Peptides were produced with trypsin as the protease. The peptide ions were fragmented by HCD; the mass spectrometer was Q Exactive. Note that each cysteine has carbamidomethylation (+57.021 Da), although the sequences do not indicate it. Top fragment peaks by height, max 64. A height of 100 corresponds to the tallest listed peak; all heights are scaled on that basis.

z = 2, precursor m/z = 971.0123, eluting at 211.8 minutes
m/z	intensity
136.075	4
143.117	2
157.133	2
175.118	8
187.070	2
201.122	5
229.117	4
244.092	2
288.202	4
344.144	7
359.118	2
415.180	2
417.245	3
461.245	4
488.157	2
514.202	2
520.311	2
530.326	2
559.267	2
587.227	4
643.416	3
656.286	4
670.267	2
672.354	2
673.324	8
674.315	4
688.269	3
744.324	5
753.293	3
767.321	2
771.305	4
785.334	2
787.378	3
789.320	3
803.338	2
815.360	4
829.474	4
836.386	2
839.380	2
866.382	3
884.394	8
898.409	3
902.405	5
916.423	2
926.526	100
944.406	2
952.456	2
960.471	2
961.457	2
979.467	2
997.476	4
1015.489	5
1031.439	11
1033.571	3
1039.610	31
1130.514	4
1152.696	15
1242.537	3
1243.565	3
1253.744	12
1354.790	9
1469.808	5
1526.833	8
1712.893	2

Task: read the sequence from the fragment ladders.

The precursor ion at m/z 971.0123 carries charge 2+, so its neutral mass is 1940.010 Da.

y series, C-terminal end first, starting from the mass of water plus a proton (19.018):
y1 175.118: +156.100 = R
y2 288.202: +113.084 = L/I
y3 417.245: +129.043 = E
y4 530.326: +113.081 = L/I
y5 643.416: +113.090 = L/I
y7 829.474: +186.058 = possibly A + D, or E + G
y8 926.526: +97.052 = P
y9 1039.610: +113.084 = L/I
y10 1152.696: +113.086 = L/I
y11 1253.744: +101.048 = T
y12 1354.790: +101.046 = T
y13 1469.808: +115.018 = D
y14 1526.833: +57.025 = G
y? 1712.893: +186.060 = possibly W, or A + D, or E + G
Going from the last y ion to the whole peptide (MH+): 228.12 = possibly D + L/I, or E + V

From the N-terminus, the b series, with one proton (1.007) as its origin:
b2 229.117: +228.110 = possibly D + L/I, or E + V, or M + P
b3 344.144: +115.027 = D
b4 415.180: +71.036 = A
b6 587.227: +172.047 = possibly D + G
b7 688.269: +101.042 = T
b8 789.320: +101.051 = T
b9 902.405: +113.085 = L/I
b10 1015.489: +113.084 = L/I

These singly charged ions give only part of the sequence: <228.110>DAGDTTLLP<186.058>LLELR. L = Leu or Ile.

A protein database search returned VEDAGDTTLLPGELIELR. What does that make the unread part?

VE weighs 228.111, for the gap of 228.110.
GE weighs 186.064, for the gap of 186.058.
The whole peptide comes to 1940.010 Da, against 1940.010 measured.

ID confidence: confident, 99%
Assignments: y8 = 926.526, y9 = 1039.610, y10 = 1152.696, y11 = 1253.744, y12 = 1354.790, b9-H2O = 884.394, y1 = 175.118, y14 = 1526.833, b3 = 344.144, b9 = 902.405, y13 = 1469.808, b10 = 1015.489, a2 = 201.122, b8-H2O = 771.305, b10-H2O = 997.476, b6 = 587.227, y2 = 288.202, b2 = 229.117, y7 = 829.474, y3 = 417.245, b7 = 688.269, y5 = 643.416, b8 = 789.320, y4 = 530.326, b4 = 415.180, internal DAGD = 359.118, y16 = 1712.893, y9++ = 520.311, b7-H2O = 670.267, internal DA = 187.070, internal DAG = 244.092